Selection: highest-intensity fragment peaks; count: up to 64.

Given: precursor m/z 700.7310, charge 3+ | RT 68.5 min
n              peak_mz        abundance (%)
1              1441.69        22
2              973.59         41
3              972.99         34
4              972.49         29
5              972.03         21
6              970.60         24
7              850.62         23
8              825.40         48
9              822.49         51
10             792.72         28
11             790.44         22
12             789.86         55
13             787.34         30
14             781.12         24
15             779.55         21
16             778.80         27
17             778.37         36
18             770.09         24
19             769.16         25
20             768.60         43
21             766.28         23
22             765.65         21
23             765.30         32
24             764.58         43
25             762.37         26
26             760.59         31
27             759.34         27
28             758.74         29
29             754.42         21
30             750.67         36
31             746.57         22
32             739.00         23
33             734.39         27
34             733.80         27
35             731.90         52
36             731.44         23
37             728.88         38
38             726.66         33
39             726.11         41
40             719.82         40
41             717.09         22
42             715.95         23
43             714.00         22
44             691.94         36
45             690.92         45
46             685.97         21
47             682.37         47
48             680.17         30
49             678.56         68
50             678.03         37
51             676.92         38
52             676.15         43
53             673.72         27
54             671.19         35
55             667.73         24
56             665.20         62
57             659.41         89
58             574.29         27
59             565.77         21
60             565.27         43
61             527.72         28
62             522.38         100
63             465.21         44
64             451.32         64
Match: [TMTpro]-GQGTLSVVTMYHAK[TMTpro]
Estimated confidence: 90%
Close rivals: none close
Formula: C81[13C]14H156N20[15N]4O26S
Error: +0.8 ppm
Bonds covered: 6 of 13
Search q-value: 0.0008
Precursor neutral mass: 2099.171 Da
Peak annotations: y2 522.38, y3 659.41, y1 451.32, b12 2+ 789.86, y4 822.49, b13 2+ 825.40, y6 2+ 527.72, b9 2+ 574.29, b12-H2O 2+ 781.12, b11 1441.69

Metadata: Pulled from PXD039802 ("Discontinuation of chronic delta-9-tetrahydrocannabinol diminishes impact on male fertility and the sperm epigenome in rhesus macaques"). The sample was prepared from Macaca mulatta. Adult male rhesus macaques consumed daily THC edibles with stepwise dose increases, then stopped THC; each animal served as its own control. Seminal fluid was sampled before THC, at moderate and heavy THC doses, and after discontinuation, and compared by TMT quantitative proteomics. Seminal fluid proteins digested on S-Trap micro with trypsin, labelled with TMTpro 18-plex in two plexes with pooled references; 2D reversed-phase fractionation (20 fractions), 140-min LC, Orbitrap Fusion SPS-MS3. enzyme=trypsin. Recorded on Orbitrap Fusion. Fragment tolerance: 0.5 m/z.